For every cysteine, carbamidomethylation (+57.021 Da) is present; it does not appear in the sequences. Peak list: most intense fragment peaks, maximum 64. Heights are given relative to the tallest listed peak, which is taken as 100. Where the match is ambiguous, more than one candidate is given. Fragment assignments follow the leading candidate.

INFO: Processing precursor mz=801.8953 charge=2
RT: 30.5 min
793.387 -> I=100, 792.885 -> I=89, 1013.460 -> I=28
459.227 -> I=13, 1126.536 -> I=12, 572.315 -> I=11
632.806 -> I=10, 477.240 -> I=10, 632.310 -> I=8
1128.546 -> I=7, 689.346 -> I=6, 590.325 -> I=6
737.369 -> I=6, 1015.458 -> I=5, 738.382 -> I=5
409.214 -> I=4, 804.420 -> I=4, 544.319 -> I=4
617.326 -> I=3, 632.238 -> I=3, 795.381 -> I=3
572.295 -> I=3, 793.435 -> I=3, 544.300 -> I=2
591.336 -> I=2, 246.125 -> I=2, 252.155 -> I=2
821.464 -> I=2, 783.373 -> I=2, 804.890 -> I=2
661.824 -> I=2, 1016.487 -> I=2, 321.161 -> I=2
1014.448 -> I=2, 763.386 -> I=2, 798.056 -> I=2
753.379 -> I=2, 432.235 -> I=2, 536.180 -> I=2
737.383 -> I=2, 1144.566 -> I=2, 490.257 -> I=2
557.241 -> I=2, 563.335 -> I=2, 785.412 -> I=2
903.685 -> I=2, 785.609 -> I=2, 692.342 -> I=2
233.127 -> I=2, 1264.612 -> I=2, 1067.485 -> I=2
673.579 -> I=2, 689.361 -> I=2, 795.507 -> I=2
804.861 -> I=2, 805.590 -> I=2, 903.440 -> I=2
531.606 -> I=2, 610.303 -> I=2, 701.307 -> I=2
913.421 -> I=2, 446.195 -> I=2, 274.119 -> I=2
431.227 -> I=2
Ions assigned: 409.214 (y3 +AYR) | 783.373 (y6 +TCL) | 1013.460 (y8 +TE) | 1126.536 (y9 +I) | 632.310 (y10^2 +H) | 737.369 (y12^2 +PL) | 477.240 (b4) | 590.325 (b5 +I) | 459.227 (b4-18) | 572.315 (b5-18) | 903.440 (b8-18) | 792.885 (precursor-18^2) | 793.387 (precursor-17^2) | 246.125 (internal CL-28) | 274.119 (internal CL) | 632.806 (y10^2 13C)
Assignment: EPLHITETCLAYR
Confidence: firm, 99%
Not ruled out: none
Chemical formula: C70H111N19O22S
Monoisotopic mass: 1601.7872 Da
Matched intensity: 73%
Backbone bonds with an ion: 6 of 12
Neutral mass: 1601.776 Da
Order taken from the database: P2-L3, T6-E7, T8-L10, A11-R13

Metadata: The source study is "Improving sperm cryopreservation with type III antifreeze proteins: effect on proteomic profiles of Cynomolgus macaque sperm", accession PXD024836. The sample: organism: Macaca fascicularis; material: sperm. Digest: trypsin. Acquisition instrument: timsTOF Pro.